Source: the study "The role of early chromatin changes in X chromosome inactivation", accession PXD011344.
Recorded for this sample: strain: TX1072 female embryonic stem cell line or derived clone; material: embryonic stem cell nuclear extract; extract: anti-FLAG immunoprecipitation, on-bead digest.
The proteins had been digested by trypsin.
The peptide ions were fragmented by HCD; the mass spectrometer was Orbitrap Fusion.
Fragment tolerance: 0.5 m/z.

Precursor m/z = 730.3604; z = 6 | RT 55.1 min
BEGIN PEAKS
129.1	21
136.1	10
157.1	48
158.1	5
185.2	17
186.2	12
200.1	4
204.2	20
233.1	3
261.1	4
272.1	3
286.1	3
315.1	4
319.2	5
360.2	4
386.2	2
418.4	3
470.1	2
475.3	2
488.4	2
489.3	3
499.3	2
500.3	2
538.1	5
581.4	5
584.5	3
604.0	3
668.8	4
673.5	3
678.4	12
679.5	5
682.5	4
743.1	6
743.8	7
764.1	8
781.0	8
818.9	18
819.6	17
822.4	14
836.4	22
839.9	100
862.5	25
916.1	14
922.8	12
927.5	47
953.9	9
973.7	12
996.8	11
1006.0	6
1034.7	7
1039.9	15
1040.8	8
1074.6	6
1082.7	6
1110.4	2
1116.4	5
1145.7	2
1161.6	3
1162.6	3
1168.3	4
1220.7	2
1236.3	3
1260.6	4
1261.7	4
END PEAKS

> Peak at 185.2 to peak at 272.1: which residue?
Observed 86.9, residue mass 87.0, matched to serine (S).

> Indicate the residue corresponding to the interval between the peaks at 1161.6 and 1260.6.
Subtraction gives 99.0, which matches the residue mass of valine (V) (99.1).

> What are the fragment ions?
y2 (204.2) | y3 (319.2) | y4 (418.4) | y6 (678.4) | y9 (1074.6) | y10 (1161.6) | y11 (1260.6) | y12++ (682.5) | y13++ (764.1) | y21+++ (818.9) | y23+++ (916.1) | y25+++ (996.8) | b2 (185.2) | b3 (272.1) | b5 (488.4) | b7 (673.5) | b12 (1261.7) | y1-H2O (129.1) | a2 (157.1) | b27+++ or y26+++ (1039.9) | immonium Y (136.1) | y6 isotope (679.5)

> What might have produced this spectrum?
ALSSEGKPYVTKEELYQNLTREQADYCVSHMKPYVDGK (prob. 98%)

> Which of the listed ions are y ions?
y2, y3, y4, y6, y9, y10, y11, y12, y13, y21, y23 and y25.